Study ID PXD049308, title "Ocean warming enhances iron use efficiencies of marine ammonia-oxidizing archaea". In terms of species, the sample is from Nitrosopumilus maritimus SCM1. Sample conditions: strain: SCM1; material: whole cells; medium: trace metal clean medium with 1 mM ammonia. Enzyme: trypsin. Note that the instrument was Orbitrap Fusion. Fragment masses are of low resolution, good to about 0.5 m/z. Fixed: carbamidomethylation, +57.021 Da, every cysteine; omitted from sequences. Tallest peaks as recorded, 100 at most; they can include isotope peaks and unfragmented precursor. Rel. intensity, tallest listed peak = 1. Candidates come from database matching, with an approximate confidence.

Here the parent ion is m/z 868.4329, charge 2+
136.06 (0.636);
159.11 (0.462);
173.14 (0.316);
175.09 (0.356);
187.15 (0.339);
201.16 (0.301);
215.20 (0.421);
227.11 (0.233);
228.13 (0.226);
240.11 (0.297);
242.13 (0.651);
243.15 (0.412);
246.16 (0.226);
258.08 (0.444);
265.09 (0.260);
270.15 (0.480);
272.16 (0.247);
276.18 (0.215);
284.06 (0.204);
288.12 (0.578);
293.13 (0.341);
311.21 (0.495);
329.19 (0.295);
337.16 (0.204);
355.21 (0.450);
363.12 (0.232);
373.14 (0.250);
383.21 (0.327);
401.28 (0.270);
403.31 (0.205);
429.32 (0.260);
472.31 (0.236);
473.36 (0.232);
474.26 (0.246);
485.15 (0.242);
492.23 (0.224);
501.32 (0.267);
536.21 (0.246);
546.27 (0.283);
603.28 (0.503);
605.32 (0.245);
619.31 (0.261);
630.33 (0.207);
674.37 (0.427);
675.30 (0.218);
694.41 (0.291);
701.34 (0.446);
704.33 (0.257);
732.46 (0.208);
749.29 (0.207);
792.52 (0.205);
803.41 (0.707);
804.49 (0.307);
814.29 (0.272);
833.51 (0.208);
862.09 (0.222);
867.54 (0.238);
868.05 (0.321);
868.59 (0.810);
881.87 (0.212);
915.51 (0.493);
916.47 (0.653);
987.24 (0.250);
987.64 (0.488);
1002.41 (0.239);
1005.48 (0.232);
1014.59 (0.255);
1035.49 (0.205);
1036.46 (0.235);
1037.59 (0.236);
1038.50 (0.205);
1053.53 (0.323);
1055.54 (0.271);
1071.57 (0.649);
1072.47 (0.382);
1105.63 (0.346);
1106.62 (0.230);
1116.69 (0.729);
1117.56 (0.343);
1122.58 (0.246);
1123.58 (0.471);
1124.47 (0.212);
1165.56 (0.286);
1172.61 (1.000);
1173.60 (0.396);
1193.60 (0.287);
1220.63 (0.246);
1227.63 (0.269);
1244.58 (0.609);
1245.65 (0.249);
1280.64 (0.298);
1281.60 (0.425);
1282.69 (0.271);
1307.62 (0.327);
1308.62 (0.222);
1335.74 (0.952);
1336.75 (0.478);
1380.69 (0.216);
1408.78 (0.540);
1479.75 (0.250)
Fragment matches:
175.09	y1 +R
501.32	y3 +YY
630.33	y4 +E
701.34	y5 +A
814.29	y6 +I
915.51	y7 +T
1014.59	y8 +V
1071.57	y9 +G
1172.61	y10 +T
1335.74	y11 +Y
201.16	b2 +EA
288.12	b3 +S
401.28	b4 +I
1035.49	b10
270.15	b3-18
383.21	b4-18
546.27	b5-18
704.33	b7-18
803.41	b8-18
1380.69	b13-18
173.14	a2
373.14	a4
694.41	a7
536.21	a5 or y9^2+
136.06	immonium Y
804.49	b8-18 M+1
1072.47	y9 M+1
1173.60	y10 M+1
1336.75	y11 M+1
Putative IDs:
* EASIYTGVTIAEYYR - secure, 99%
PTMs: none
Formula: C79H118N18O26
Calculated mass: 1734.8465 Da
Share of listed intensity explained: 34%
Bond coverage: 12 of 14
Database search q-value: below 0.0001
Precursor neutral mass: 1734.851 Da
Order taken from the database: E1-A2